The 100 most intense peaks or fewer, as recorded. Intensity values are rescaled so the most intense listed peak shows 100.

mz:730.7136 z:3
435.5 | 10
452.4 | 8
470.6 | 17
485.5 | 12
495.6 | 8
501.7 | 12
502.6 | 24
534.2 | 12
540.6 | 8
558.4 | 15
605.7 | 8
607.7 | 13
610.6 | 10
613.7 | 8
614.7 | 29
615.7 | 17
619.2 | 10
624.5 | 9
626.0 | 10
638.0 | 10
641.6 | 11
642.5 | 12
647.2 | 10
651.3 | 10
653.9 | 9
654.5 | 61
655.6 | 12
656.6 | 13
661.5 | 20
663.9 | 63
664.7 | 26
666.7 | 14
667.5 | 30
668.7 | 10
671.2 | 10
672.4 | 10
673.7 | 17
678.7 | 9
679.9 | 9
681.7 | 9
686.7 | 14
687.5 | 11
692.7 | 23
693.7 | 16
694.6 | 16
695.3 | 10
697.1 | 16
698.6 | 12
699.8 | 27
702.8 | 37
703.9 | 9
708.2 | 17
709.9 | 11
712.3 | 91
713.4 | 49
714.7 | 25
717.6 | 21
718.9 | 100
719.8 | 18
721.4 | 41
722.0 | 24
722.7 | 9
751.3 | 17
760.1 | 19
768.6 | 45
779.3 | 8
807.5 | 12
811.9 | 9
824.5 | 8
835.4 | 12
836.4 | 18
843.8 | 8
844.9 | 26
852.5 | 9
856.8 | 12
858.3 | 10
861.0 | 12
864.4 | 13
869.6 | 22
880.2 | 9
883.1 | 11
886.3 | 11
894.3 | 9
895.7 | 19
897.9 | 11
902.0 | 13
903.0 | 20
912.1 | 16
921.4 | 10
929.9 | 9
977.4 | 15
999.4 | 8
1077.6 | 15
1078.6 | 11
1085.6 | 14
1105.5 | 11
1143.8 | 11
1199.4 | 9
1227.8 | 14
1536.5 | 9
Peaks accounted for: 470.6 y4 | 654.5 y6 | 768.6 y7 | 869.6 y8 | 607.7 y11^2 | 663.9 y12^2 | 717.6 b7 | 661.5 b12^2 | 712.3 b13^2 | 861.0 b16^2 | 655.6 y6 iso1
Proposed sequence: ALM[+15.9949]AVNTFLQDTTNPSPVVR, confident, 99%
Modifications: oxidation on M3
Mass error: +1.8 ppm
Intensity explained: 22%
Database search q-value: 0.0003
Protein match: AP complex subunit beta (Tb10.6k15.2500, Q38AG0)
Residues: 102-121
Protein's organism: Trypanosoma brucei

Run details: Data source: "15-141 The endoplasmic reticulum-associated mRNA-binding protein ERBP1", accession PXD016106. This one is from Trypanosoma brucei. The study characterises the Trypanosoma brucei ER-associated mRNA-binding protein ERBP1. Proteins co-purifying with TAP-tagged ERBP1 from bloodstream-form cells were identified by LC-MS in three independent experiments, with TAP-GFP cell lines as control. The proteins were cleaved with trypsin. Fragmentation by CID; spectra measured on LTQ Orbitrap. Expect fragment mass errors of up to 0.5 m/z.